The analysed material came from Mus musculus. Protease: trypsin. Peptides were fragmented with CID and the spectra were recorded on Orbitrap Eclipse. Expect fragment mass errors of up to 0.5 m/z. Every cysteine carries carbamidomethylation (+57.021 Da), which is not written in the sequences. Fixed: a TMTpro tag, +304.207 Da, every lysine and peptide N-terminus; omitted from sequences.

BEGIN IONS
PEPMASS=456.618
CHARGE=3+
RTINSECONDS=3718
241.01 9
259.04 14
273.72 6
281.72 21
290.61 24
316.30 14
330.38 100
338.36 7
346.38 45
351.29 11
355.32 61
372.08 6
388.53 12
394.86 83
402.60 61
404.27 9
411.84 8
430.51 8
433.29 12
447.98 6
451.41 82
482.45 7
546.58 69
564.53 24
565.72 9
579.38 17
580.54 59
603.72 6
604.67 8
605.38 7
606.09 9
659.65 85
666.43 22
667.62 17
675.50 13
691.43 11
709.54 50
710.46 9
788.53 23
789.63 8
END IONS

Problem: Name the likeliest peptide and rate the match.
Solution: AGIIEEK (good); alternatively IAGLEEK (speculative)
More than one sequence is compatible with the scan.

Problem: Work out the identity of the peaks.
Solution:
330.38 → b4^2+
355.32 → y3^2+
394.86 → b5^2+
411.84 → y4^2+
433.29 → b2 or y1-H2O
451.41 → y1
546.58 → b3
580.54 → y2
659.65 → b4
691.43 → y3-H2O
709.54 → y3
710.46 → y3 isotope
788.53 → b5
789.63 → b5 isotope